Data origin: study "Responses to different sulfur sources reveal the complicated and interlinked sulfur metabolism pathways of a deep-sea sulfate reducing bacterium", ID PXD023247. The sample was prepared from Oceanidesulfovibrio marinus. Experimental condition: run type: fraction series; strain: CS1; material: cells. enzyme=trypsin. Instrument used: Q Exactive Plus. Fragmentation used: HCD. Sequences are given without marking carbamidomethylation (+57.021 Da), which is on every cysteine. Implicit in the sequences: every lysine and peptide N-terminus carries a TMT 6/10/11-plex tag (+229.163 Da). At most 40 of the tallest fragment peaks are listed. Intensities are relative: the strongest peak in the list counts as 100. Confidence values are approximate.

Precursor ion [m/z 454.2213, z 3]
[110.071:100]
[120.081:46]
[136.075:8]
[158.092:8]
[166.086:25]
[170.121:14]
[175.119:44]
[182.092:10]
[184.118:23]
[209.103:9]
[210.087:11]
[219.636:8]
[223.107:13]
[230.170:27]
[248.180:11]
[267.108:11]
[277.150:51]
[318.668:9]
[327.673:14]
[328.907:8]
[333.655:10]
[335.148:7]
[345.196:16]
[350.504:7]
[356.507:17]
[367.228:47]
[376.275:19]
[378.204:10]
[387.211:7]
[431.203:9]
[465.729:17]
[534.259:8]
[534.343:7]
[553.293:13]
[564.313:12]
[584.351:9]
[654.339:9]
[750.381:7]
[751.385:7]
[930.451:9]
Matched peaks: imm. H (110.071) | b3++ (277.150) | b1 (367.228) | imm. F (120.081) | intact tag (230.170) | y1 (166.086) | b1++ (184.118) | b6++ (465.729) | b4++ (327.673) | b3 (553.293) | y2 (223.107) | int. EH (267.108) | b6 (930.451) | b4 (654.339) | b4-H2O++ (318.668) | y4 (431.203) | int. HA (209.103) | b2++ (219.636) | b7++ (534.259)
Ranked matches: {"HADTFEHAGF": "very strong, 99%"}
Precursor mass error: +0.7 ppm; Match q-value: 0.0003; Neutral mass: 1359.642 Da; Order taken from the database: F5-E6